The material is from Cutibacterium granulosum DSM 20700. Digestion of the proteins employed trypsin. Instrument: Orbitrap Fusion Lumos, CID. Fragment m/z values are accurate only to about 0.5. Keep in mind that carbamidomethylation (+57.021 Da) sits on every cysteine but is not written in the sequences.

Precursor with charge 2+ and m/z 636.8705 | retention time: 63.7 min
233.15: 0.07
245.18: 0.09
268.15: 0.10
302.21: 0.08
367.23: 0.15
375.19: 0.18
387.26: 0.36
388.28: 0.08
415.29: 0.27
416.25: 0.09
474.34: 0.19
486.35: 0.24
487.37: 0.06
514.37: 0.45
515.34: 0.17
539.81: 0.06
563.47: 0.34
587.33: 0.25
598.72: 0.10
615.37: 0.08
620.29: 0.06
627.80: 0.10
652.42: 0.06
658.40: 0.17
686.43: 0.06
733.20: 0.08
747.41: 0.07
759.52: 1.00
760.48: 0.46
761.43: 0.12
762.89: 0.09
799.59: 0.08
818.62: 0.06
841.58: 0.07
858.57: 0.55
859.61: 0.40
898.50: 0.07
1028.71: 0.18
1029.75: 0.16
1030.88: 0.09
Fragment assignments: 245.18: b2, 302.21: b3, 375.19: y3, 387.26: a4, 415.29: b4, 416.25: b4 isotope, 474.34: y4, 486.35: a5 or y9++, 514.37: b5, 515.34: b5 isotope, 563.47: y11++, 587.33: y5, 615.37: b6, 627.80: prec-H2O++, 658.40: y6, 686.43: b7, 759.52: y7, 760.48: y7 isotope, 799.59: b8, 841.58: y8-NH3, 858.57: y8, 898.50: b9, 1028.71: y10
Peptide call: FPGLVTALVAER
Posterior probability: 99%
Chemical formula: C59H97N15O16 | Intensity explained: 76% | Source protein: ArsR family transcriptional regulator (H641_02137, U1FFB3) | Neutral mass: 1271.726 Da | Residues whose order the peaks leave open: A10-R12